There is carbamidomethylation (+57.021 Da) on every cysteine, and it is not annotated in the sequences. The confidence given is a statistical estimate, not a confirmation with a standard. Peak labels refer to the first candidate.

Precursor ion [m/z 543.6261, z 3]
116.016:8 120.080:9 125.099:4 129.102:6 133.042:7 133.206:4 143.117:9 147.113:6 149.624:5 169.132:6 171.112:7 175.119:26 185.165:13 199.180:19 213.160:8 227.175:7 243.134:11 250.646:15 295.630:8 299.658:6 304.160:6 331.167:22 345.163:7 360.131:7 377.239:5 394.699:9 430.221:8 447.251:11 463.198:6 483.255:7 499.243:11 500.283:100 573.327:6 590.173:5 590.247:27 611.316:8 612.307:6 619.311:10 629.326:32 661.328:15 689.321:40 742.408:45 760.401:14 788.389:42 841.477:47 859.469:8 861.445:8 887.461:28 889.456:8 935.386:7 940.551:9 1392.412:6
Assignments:
y1+ +R: 175.119
y2+ +E: 304.160
y4+ +PV: 500.283
y4++: 250.646
y5+ +E: 629.326
y6+ +L: 742.408
y7+ +V: 841.477
y8+ +V: 940.551
b3+ +RLC: 430.221
b4+ +C: 590.247
b4++: 295.630
b5+ +V: 689.321
b5++: 345.163
b6+ +V: 788.389
b6++: 394.699
b7+ +V: 887.461
y4-NH3+: 483.255
y5-H2O+: 611.316
a5+: 661.328
a6+: 760.401
a7+: 859.469
int. VL-CO: 185.165
int. VL: 213.160
int. LE: 243.134
imm. C(cam): 133.042
Possible peptides: {"RLCCVVVLEPVER": "confident"}
Calculated monoisotopic mass: 1627.8538 Da
Explained intensity: 71%
Backbone bonds with an ion: 9 of 12
Precursor neutral mass: 1627.856 Da
Order not fixed by the main ion series: R1-C3, P10-V11

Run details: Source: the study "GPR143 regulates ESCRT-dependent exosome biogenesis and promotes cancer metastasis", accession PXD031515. Sample: Homo sapiens. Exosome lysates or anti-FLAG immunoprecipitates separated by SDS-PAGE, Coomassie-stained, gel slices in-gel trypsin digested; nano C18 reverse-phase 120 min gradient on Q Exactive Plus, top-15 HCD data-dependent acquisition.